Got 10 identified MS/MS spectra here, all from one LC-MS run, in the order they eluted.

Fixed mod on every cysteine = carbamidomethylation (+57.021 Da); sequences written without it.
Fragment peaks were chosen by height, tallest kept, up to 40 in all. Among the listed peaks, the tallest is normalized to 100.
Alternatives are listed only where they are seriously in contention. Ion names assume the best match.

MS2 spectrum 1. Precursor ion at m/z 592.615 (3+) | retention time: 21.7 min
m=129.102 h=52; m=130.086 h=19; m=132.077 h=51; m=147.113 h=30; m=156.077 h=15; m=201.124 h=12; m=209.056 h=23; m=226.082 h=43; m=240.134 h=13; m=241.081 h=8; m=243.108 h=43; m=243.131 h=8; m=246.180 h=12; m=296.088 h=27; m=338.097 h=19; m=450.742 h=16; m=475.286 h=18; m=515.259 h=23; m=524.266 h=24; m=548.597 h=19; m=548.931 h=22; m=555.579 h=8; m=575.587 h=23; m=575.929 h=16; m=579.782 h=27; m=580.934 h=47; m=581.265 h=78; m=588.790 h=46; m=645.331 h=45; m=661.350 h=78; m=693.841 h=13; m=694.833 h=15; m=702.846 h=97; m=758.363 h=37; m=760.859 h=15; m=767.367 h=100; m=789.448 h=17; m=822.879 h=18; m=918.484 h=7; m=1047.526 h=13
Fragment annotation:
147.113 → y1 +K
246.180 → y2 +V
475.286 → y4 +TQ
661.350 → y6 +GE
789.448 → y7 +K
918.484 → y8 +E
1047.526 → y9 +E
524.266 → y9²⁺
588.790 → y10²⁺ +E
645.331 → y11²⁺ +L
702.846 → y12²⁺ +D
767.367 → y13²⁺ +E
243.108 → b2 +NQ
129.102 → y1-H2O
130.086 → y1-NH3
450.742 → y8-H2O²⁺
515.259 → y9-H2O²⁺
579.782 → y10-H2O²⁺
693.841 → y12-H2O²⁺
758.363 → y13-H2O²⁺
822.879 → y14-NH3²⁺
226.082 → b2-NH3
243.131 → int LE
Peptide call: NQEDLEEEKGETQVK (almost certain)
Elemental formula: C72H118N20O32

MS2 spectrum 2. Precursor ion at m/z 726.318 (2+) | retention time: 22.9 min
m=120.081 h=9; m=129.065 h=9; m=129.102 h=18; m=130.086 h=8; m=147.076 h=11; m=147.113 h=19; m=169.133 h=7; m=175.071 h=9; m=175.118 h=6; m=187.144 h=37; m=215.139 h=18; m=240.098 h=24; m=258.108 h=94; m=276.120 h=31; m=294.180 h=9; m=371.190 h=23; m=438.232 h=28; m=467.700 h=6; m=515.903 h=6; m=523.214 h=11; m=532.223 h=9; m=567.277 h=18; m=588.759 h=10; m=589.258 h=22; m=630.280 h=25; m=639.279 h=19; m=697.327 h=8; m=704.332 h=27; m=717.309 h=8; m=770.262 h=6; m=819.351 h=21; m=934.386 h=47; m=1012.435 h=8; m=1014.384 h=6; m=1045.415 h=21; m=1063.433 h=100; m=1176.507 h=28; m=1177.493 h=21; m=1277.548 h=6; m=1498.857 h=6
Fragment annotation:
147.113 → y1 +K
294.180 → y2 +F
438.232 → y4 +GS
567.277 → y5 +E
704.332 → y6 +H
819.351 → y7 +D
934.386 → y8 +D
467.700 → y8²⁺
1063.433 → y9 +E
532.223 → y9²⁺
1176.507 → y10 +I
588.759 → y10²⁺
1277.548 → y11 +T
639.279 → y11²⁺
175.071 → b2 +SS
276.120 → b3 +T
1014.384 → b9
129.102 → y1-H2O
130.086 → y1-NH3
1045.415 → y9-H2O
523.214 → y9-H2O²⁺
630.280 → y11-H2O²⁺
258.108 → b3-H2O
371.190 → b4-H2O
147.076 → a2
717.309 → precursor-H2O²⁺
187.144 → int TI-CO
215.139 → int TI
120.081 → immonium F
Peptide call: SSTIEDDHEGSFK (almost certain)
Elemental formula: C60H90N16O26

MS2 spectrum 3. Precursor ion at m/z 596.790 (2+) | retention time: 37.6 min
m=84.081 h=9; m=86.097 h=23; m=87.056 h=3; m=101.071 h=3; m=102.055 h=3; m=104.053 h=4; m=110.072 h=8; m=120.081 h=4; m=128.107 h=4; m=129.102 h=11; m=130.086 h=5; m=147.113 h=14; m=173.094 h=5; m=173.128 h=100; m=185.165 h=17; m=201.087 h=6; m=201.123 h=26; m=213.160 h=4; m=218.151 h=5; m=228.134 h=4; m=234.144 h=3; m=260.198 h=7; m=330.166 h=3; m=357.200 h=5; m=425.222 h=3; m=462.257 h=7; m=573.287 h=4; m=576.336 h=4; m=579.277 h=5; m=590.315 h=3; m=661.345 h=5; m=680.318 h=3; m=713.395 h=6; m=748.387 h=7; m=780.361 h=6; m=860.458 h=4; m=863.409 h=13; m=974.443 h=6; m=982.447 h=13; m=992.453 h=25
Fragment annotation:
147.113 → y1 +K
260.198 → y2 +L
462.257 → y4 +SD
590.315 → y5 +Q
661.345 → y6 +A
748.387 → y7 +S
863.409 → y8 +D
992.453 → y9 +E
201.123 → b2 +SI
330.166 → b3 +E
129.102 → y1-H2O
130.086 → y1-NH3
573.287 → y5-NH3
974.443 → y9-H2O
173.128 → a2
84.081 → immonium K-NH3
86.097 → immonium L/I
101.071 → immonium Q
102.055 → immonium E
Peptide call: SIEDSAQSDLK (almost certain)
Elemental formula: C48H81N13O22

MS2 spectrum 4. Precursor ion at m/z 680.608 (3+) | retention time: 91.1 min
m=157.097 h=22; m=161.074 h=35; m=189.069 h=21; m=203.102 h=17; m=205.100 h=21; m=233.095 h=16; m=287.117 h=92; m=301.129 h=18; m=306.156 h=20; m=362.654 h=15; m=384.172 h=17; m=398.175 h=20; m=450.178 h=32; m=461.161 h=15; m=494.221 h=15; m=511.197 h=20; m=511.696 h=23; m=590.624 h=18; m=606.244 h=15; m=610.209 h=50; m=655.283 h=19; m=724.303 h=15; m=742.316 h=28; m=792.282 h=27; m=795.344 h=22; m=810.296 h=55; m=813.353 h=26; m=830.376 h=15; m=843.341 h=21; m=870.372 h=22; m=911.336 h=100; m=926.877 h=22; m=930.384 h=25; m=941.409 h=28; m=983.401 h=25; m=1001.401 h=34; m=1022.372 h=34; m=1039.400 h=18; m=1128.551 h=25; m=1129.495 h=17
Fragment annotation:
287.117 → y2 +HM
450.178 → y3 +Y
610.209 → y4 +C
810.296 → y6 +EA
911.336 → y7 +T
1039.400 → y8 +Q
189.069 → b2 +GM
494.221 → b5 +PAH
843.341 → b8 +FSD
930.384 → b9 +S
1001.401 → b10 +A
1129.495 → b11 +Q
792.282 → y6-H2O
1022.372 → y8-NH3
511.197 → y8-H2O²⁺
511.696 → y8-NH3²⁺
983.401 → b10-H2O
161.074 → a2
301.129 → int YH
306.156 → int PAH
461.161 → int CYH
655.283 → int PAHFSD
Peptide call: GMPAHFSDSAQTEACYHM (almost certain)
Elemental formula: C85H122N24O29S3

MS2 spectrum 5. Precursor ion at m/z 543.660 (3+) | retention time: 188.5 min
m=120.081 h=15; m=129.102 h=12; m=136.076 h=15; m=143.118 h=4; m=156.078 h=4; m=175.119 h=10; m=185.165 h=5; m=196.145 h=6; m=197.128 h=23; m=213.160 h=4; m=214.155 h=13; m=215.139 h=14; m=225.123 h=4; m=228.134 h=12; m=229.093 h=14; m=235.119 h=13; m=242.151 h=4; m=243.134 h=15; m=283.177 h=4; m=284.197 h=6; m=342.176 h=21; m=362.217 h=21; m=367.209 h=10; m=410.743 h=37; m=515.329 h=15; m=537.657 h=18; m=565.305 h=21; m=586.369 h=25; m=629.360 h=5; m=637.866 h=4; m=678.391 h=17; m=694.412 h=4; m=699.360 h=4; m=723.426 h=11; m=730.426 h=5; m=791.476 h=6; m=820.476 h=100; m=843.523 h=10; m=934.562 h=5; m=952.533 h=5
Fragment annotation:
175.119 → y1 +R
515.329 → y4 +INL
586.369 → y5 +A
723.426 → y6 +H
362.217 → y6²⁺
820.476 → y7 +P
410.743 → y7²⁺
637.866 → y11²⁺
694.412 → y12²⁺ +L
242.151 → b2 +QL
629.360 → y11-NH3²⁺
225.123 → b2-NH3
565.305 → b5-H2O
678.391 → b6-H2O
791.476 → b7-H2O
214.155 → a2
537.657 → precursor-H2O³⁺
228.134 → int LN
229.093 → int NN
235.119 → int PH
342.176 → int LNN
Peptide call: QLLNNLLPHAINLR (almost certain)
Elemental formula: C73H125N23O19

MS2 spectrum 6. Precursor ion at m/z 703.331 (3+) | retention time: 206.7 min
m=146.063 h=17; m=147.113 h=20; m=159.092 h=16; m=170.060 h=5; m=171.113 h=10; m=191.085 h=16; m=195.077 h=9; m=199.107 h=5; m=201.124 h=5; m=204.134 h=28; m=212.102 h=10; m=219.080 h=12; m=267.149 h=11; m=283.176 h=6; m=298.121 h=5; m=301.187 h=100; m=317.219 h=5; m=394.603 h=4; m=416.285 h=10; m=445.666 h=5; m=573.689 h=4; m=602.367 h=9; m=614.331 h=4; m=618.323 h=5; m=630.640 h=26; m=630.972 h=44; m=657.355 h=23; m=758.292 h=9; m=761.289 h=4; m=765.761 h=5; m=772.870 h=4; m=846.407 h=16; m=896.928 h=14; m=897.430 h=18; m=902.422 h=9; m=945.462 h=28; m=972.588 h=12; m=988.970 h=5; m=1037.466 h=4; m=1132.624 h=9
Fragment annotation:
147.113 → y1 +K
416.285 → y4 +GLV
602.367 → y5 +W
972.588 → y9
1132.624 → y10 +C
772.870 → y13²⁺ +CDH
846.407 → y14²⁺ +F
896.928 → y15²⁺ +T
945.462 → y16²⁺ +P
630.640 → y16³⁺
988.970 → y17²⁺ +S
219.080 → b2 +MS
298.121 → b3-H2O
191.085 → a2
758.292 → int PTFCDH
159.092 → immonium W
630.972 → y16³⁺+i
897.430 → y15²⁺+i
Peptide call: MSPTFCDHCGSLLWGLVK (almost certain)
Elemental formula: C93H142N24O26S3

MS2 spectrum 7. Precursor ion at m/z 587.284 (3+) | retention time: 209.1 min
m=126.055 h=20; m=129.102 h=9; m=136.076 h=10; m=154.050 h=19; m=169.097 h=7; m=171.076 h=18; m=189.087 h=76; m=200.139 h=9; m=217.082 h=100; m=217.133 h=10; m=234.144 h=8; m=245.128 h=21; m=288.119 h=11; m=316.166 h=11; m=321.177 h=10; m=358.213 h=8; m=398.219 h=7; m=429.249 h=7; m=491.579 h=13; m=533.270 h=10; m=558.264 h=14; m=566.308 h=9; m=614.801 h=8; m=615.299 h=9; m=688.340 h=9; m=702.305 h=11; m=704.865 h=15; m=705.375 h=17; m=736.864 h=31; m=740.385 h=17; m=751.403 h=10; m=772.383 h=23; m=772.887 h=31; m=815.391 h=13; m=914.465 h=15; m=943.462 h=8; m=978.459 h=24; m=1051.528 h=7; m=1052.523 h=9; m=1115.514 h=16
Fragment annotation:
234.144 → y2 +SK
321.177 → y3 +S
702.305 → y6 +SM(+15.99)F
815.391 → y7 +L
978.459 → y8 +Y
1115.514 → y9 +H
558.264 → y9²⁺
614.801 → y10²⁺ +L
688.340 → y11²⁺ +F
736.864 → y12²⁺ +P
491.579 → y12³⁺
772.383 → y13²⁺ +A
217.082 → b2 +SE
288.119 → b3 +A
129.102 → y1-H2O
751.403 → y7-CH4SO
914.465 → y8-CH4SO
704.865 → y12-CH4SO²⁺
740.385 → y13-CH4SO²⁺
189.087 → a2
169.097 → int AP
217.133 → int PF-CO
245.128 → int PF
316.166 → int APF
358.213 → int PFL
398.219 → int FLH
429.249 → int APFL
136.076 → immonium Y
615.299 → y10²⁺+i
772.887 → y13²⁺+i
Peptide call: SEAPFLHYLSM(+15.99)FSSK (almost certain)
Elemental formula: C81H118N18O24S

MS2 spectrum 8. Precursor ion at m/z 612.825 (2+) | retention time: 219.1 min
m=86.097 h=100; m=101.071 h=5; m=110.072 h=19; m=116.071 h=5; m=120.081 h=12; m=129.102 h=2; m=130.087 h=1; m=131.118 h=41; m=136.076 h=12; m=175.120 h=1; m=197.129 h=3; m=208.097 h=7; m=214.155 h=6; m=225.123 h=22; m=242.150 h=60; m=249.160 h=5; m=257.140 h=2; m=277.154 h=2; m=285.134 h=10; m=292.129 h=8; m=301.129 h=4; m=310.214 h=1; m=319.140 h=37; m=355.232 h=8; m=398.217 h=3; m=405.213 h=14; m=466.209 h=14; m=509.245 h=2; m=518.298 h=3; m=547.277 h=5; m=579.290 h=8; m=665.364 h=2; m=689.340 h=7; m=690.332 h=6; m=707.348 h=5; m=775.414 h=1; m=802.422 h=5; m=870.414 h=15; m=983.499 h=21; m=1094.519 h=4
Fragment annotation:
319.140 → y2 +HY
466.209 → y3 +F
579.290 → y4 +L
707.348 → y5 +Q
870.414 → y6 +Y
983.499 → y7 +L
242.150 → b2 +LQ
355.232 → b3 +L
518.298 → b4 +Y
301.129 → y2-H2O
690.332 → y5-NH3
1094.519 → y8-NH3
225.123 → b2-NH3
214.155 → a2
249.160 → int LY-CO
257.140 → int FH-CO
277.154 → int LY
285.134 → int FH
292.129 → int YQ
398.217 → int LFH
405.213 → int QLY
86.097 → immonium L/I
101.071 → immonium Q
110.072 → immonium H
120.081 → immonium F
136.076 → immonium Y
Peptide call: LQLYQLFHY (almost certain)
Elemental formula: C61H85N13O14

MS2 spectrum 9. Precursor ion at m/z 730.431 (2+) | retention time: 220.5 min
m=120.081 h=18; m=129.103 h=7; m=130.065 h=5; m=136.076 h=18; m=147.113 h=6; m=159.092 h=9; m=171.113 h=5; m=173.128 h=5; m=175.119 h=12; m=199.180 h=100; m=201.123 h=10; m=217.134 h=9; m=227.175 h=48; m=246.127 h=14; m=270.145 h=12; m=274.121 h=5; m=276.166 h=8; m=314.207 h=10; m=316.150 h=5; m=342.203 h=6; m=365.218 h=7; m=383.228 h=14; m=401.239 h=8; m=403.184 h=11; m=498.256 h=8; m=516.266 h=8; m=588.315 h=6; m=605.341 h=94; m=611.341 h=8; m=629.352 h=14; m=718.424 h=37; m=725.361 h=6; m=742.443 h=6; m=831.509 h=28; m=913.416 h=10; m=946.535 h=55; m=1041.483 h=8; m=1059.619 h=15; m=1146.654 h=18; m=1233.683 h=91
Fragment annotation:
175.119 → y1 +R
605.341 → y5
718.424 → y6 +L
831.509 → y7 +L
946.535 → y8 +D
1059.619 → y9 +L
1146.654 → y10 +S
1233.683 → y11 +S
227.175 → b2 +II
314.207 → b3 +S
401.239 → b4 +S
629.352 → b6 +LD
588.315 → y5-NH3
383.228 → b4-H2O
611.341 → b6-H2O
199.180 → a2
171.113 → int GL
173.128 → int IS-CO
201.123 → int IS
316.150 → int SLD
342.203 → int LDL
403.184 → int SSLD
136.076 → immonium Y
Peptide call: IISSLDLLPYGLR (almost certain)
Elemental formula: C68H114N16O19

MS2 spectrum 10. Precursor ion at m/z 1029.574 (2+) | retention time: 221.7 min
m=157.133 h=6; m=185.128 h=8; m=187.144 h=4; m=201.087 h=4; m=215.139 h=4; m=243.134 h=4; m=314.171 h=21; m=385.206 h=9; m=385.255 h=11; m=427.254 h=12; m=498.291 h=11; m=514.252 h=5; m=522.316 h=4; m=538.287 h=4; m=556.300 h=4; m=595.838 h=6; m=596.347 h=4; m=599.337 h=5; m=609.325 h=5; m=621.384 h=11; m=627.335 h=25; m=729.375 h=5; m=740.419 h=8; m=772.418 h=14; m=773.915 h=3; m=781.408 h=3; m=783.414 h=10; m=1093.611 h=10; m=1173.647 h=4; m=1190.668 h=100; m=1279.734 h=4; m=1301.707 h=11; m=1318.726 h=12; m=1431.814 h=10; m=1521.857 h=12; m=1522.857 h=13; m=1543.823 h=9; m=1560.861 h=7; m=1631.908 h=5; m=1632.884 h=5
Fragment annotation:
385.255 → y3 +PLR
522.316 → y4 +H
621.384 → y5 +V
1093.611 → y9
1190.668 → y10 +P
595.838 → y10²⁺
1318.726 → y11 +Q
1431.814 → y12 +L
1560.861 → y13 +E
185.128 → b2 +AI
314.171 → b3 +E
427.254 → b4 +L
498.291 → b5 +A
627.335 → b6 +E
740.419 → b7 +L
1173.647 → y10-NH3
1301.707 → y11-NH3
1543.823 → y13-NH3
772.418 → y13-NH3²⁺
609.325 → b6-H2O
157.133 → a2
599.337 → a6
201.087 → int AE
215.139 → int IE-CO
243.134 → int IE
Peptide call: AIELAELQPPLFDVHPLR (almost certain)
Elemental formula: C96H152N24O26

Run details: Source organism: Homo sapiens. Conditions of this sample: material: peripheral blood mononuclear cell nuclear extract; treatment: none (nuclear proteome); extract: nuclear extract, FASP digest; method: label-free, SAX fractionation; fraction: SAX pH 5. Method used for fragmentation: HCD.